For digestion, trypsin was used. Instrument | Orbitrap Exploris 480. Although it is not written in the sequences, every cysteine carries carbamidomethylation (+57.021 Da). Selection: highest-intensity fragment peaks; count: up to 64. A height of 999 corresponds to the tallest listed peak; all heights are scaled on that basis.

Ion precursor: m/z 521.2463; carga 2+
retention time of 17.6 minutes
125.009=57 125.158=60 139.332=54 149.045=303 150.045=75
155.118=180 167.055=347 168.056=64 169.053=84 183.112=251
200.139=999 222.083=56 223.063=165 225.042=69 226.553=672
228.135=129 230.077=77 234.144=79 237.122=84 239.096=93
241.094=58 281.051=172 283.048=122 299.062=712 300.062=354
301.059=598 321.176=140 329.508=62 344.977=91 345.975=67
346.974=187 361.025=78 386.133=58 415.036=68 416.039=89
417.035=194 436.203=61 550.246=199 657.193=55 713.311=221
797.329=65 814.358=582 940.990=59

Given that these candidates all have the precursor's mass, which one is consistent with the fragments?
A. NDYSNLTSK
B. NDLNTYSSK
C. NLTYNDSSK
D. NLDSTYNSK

Option C.

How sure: 99%
Peaks accounted for:
mz,ion
200.139,a2
228.135,b2
234.144,y2
321.176,y3
436.203,y4
550.246,y5
713.311,y6
797.329,y7-NH3
814.358,y7